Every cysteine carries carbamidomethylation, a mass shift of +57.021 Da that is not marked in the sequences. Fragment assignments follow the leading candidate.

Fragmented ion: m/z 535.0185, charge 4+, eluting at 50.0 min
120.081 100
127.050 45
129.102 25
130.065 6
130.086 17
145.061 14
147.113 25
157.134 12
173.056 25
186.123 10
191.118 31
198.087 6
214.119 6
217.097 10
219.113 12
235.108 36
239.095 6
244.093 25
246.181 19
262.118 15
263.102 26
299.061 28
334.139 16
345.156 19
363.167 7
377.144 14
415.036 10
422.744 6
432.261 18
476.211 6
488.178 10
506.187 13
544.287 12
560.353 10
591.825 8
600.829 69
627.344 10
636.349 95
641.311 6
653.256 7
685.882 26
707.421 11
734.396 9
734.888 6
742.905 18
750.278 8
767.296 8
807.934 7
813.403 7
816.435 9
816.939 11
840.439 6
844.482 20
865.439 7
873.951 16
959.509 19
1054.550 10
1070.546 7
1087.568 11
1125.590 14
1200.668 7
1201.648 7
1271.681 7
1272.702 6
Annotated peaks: [(147.113, "y_1 +K"), (246.181, "y_2 +V"), (432.261, "y_3 +W"), (560.353, "y_4 +K"), (707.421, "y_5 +F"), (844.482, "y_6 +H"), (422.744, "y_6^2"), (959.509, "y_7 +D"), (1087.568, "y_8 +Q"), (544.287, "y_8^2"), (600.829, "y_9^2 +L"), (1271.681, "y_10 +A"), (636.349, "y_10^2"), (685.882, "y_11^2 +V"), (742.905, "y_12^2 +N"), (816.435, "y_13^2 +F"), (873.951, "y_14^2 +D"), (173.056, "b_2 +GD"), (244.093, "b_3 +A"), (506.187, "b_5 +FD"), (653.256, "b_6 +F"), (767.296, "b_7 +N"), (129.102, "y_1-H2O"), (130.086, "y_1-NH3"), (1070.546, "y_8-NH3"), (591.825, "y_9-H2O^2"), (627.344, "y_10-H2O^2"), (734.396, "y_12-NH3^2"), (865.439, "y_14-NH3^2"), (488.178, "b_5-H2O"), (750.278, "b_7-NH3"), (145.061, "a_2"), (186.123, "NV-CO internal"), (191.118, "AF-CO internal"), (214.119, "NV internal"), (219.113, "AF internal"), (235.108, "FD-CO internal"), (262.118, "FN internal"), (263.102, "FD internal"), (334.139, "DAF internal"), (377.144, "DFN internal"), (476.211, "DFNV internal"), (120.081, "immonium F"), (816.939, "y_13^2 iso1")]
Leading candidate: GDAFDFNVALQDHFKWVK (confidence 99%)
Chemical formula: C101H141N25O27
Theoretical neutral mass: 2136.0429 Da
Bonds covered: 16 of 17
Source protein: Adaptin ear-binding coat-associated protein 2 (NECAP2, Q9NVZ3)
Location: 113-130
Organism: Homo sapiens
Measured neutral mass: 2136.045 Da
Order not fixed by the main ion series: G1-D2

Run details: Sample: Homo sapiens. Digestion: trypsin. Spectra were acquired by HCD fragmentation.